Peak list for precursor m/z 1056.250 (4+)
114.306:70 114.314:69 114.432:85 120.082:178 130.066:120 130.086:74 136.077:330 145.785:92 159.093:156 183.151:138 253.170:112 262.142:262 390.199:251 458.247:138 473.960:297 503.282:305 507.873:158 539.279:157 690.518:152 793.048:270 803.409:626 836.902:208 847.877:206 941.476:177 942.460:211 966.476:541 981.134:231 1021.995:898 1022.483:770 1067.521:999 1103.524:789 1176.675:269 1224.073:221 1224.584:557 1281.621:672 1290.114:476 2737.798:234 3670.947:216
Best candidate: YSGDNIIYKPPGHSAPDMVYLGAMTNFDVTYNWIQDK selected as M+1 [70%]; else YSGDN[Deamidated]IIYKPPGHSAPDMVYLGAMTNFDVTYNWIQDK [15%]
Deamidation and a 13C precursor both add about 1 Da.
Protein match: Endoplasmic reticulum resident protein 44 (ERP44, Q9BS26) | Species: Homo sapiens | Observed mass: 4220.971 Da (M+1 peak)
Assigned peaks for the leading candidate: 1067.52 [y8], 1022.00 [b19(2+)], 1103.52 [b20(2+)], 1281.62 [y10], 803.41 [y6], 966.48 [y7], 136.08 [Imm-Y], 503.28 [y4], 262.14 [y2], 390.20 [y3], 120.08 [Imm-F], 159.09 [Imm-W], 130.09 [y1-17]

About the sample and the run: The sample analysed here came from Homo sapiens. Proteins were digested with trypsin. The fragments were produced by HCD.